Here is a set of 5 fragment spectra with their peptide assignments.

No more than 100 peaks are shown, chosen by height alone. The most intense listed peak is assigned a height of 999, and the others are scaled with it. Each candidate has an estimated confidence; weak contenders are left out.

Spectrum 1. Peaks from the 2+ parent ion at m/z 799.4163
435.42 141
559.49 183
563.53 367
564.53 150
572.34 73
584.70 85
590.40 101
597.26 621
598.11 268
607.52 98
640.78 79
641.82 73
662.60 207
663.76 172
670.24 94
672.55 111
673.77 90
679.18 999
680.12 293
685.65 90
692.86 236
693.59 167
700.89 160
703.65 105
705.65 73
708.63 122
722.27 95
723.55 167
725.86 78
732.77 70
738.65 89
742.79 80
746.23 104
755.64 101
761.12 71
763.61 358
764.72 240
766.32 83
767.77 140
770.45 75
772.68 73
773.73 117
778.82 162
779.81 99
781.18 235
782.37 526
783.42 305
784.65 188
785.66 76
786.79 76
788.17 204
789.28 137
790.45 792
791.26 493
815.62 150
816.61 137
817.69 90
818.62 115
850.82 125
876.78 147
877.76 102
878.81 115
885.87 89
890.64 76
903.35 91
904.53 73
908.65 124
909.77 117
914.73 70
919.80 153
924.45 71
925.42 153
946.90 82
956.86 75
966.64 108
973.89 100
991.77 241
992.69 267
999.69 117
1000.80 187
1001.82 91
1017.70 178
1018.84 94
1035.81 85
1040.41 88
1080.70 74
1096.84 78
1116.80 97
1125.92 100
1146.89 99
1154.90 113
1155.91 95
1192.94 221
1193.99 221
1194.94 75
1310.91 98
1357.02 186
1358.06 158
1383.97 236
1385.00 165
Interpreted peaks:
y3 435.42
y4 563.53
y4 13C 564.53
b5-NH3 590.40
b5 607.52
y5 662.60
y6 763.61
parent-H2O 2+ 790.45
y7 876.78
y7 13C 877.76
y8 991.77
b9-H2O 1017.70
b9-H2O 13C 1018.84
y9 1154.90
y9 13C 1155.91
y11 1383.97
y11 13C 1385.00
Possible peptides:
#1 TIDNYDLTVQFLR	0.99
Error: +2.0 ppm
Backbone bonds with an ion: 8 of 12

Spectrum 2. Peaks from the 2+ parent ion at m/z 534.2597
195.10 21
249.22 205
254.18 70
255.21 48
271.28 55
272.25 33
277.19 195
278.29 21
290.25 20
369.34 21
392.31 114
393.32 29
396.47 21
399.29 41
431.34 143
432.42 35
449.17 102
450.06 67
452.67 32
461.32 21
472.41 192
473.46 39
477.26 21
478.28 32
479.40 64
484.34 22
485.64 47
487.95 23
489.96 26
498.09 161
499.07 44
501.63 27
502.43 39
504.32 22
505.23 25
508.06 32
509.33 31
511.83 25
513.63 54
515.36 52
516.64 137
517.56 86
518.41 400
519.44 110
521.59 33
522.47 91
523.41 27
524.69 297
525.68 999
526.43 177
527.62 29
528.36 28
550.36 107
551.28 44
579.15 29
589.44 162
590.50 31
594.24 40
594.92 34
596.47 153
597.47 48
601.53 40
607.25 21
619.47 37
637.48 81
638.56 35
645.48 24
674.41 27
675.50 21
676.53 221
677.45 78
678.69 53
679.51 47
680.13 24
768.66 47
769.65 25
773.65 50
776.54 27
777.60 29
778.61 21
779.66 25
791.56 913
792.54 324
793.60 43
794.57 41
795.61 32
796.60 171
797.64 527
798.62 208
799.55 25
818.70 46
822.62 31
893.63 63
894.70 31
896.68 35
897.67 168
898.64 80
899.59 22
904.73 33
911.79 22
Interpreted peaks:
a2 249.22
b2 277.19
b3 392.31
b3 13C 393.32
y4 431.34
y4 13C 432.42
b4-H2O 461.32
b4 479.40
y5 518.41
y5 13C 519.44
parent-H2O 2+ 525.68
b5 550.36
b5 13C 551.28
y6 589.44
y6 13C 590.50
b6-H2O 619.47
b6 637.48
b6 13C 638.56
y7 676.53
y7 13C 677.45
y8 791.56
y8 13C 792.54
Possible peptides:
#1 YLDSASGQAR	0.99
Error: +0.5 ppm
Backbone bonds with an ion: 5 of 9

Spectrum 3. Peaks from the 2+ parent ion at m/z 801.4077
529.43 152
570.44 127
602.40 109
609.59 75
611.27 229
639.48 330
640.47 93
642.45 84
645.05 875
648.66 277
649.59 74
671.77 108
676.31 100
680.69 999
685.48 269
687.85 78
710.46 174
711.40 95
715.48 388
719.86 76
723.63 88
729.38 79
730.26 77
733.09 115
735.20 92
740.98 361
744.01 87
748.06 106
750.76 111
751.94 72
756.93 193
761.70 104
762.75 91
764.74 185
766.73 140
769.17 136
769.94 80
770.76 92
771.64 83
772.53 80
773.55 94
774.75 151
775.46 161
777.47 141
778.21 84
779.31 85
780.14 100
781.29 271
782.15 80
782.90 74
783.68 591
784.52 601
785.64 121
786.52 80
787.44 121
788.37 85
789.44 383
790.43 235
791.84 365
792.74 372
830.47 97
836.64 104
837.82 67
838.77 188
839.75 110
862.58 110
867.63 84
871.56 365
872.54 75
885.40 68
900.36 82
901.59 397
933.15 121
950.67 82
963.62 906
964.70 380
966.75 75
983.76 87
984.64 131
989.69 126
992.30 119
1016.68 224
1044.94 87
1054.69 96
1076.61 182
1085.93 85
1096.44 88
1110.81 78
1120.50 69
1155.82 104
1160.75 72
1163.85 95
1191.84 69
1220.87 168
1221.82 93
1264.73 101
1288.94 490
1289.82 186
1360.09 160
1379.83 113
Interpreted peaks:
b6 639.48
b6 13C 640.47
y11 2+ 645.05
y12 2+ 680.69
y6-H2O 685.48
parent-H2O 2+ 792.74
y8 963.62
y8 13C 964.70
y9 1076.61
b10-H2O 1110.81
y10 1191.84
y11 1288.94
y11 13C 1289.82
Possible peptides:
#1 IEAPDLPYNDDVLK	0.90
Error: +1.5 ppm
Backbone bonds with an ion: 5 of 13

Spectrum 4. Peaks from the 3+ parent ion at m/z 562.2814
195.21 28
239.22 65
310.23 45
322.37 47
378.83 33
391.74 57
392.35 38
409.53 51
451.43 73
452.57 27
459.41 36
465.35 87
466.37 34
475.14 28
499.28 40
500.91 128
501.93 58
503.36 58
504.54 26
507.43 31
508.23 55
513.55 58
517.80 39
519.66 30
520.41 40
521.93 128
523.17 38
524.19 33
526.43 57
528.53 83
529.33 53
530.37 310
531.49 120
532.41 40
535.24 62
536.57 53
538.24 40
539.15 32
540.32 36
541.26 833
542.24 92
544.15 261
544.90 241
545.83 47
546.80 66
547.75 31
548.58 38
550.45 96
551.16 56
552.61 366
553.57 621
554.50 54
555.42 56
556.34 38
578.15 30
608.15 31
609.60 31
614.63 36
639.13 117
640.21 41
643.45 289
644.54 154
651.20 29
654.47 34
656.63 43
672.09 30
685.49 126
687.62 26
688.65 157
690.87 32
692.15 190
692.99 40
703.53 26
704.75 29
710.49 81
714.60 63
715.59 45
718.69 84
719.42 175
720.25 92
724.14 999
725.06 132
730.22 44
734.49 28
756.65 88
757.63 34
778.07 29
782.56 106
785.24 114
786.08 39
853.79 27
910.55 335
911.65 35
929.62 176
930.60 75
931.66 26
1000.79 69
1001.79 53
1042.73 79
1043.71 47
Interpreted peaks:
b2 239.22
b3 310.23
y3 459.41
b8 2+ 465.35
y8 2+ 500.91
b9 2+ 521.93
y4 530.37
y4 13C 531.49
y10 2+ 639.13
y5 643.45
y5 13C 644.54
b6 685.49
y11 2+ 688.65
y12 2+ 724.14
y6 756.65
y6 13C 757.63
b7 782.56
b8 929.62
b8 13C 930.60
y8 1000.79
y8 13C 1001.79
b9 1042.73
b9 13C 1043.71
Possible peptides:
#1 THAVM[Oxidation]EPFIIAM[Oxidation]HR	0.99
Error: -0.1 ppm
Backbone bonds with an ion: 9 of 13

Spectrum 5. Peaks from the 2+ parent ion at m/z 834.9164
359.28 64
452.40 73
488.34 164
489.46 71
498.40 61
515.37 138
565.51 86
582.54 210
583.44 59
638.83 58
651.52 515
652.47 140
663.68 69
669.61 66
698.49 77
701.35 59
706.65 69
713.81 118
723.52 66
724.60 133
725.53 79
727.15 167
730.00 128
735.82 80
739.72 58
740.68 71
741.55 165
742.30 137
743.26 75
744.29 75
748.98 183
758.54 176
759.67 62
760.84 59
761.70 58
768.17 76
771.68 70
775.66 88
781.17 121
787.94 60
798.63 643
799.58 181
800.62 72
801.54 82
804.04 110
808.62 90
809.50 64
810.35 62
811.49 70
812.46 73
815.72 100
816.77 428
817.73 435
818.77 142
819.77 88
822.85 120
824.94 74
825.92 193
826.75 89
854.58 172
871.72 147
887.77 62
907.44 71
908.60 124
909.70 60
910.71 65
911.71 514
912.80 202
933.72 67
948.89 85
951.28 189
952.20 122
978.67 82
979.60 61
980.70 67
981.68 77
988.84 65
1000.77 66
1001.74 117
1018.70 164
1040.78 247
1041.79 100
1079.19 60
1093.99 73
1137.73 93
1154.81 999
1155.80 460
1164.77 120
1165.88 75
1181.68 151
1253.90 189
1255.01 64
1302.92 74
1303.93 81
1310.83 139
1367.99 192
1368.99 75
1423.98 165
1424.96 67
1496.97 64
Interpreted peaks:
y4 488.34
y4 13C 489.46
b5-NH3 498.40
b5 515.37
y5 651.52
y5 13C 652.47
b7-NH3 741.55
y12 2+ 748.98
b7 758.54
b7 13C 759.67
y6 798.63
y6 13C 799.58
b8-NH3 854.58
b8 871.72
y7 911.71
y7 13C 912.80
b9-H2O 1000.77
b9-NH3 1001.74
b9 1018.70
y8 1040.78
y8 13C 1041.79
y9-NH3 1137.73
y9 1154.81
y9 13C 1155.80
b10-NH3 1164.77
b10-NH3 13C 1165.88
b10 1181.68
y10 1253.90
y10 13C 1255.01
b11 1310.83
y11 1367.99
y11 13C 1368.99
b12 1423.98
b12 13C 1424.96
y12 1496.97
Possible peptides:
#1 TAENVNELFYEIAR	0.99
Error: +1.6 ppm
Backbone bonds with an ion: 11 of 13

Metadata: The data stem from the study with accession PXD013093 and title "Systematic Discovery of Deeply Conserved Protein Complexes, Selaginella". The sample was taken from Selaginella moellendorffii. Recorded for this sample: run type: fraction series; material: green tissue; extract: native protein extract, size exclusion chromatography; fraction: SEC fraction 06. Protein digestion was performed with trypsin. The mass spectrometer used for acquisition was Orbitrap Fusion Lumos. MS2 resolution: low (0.5 m/z tolerance).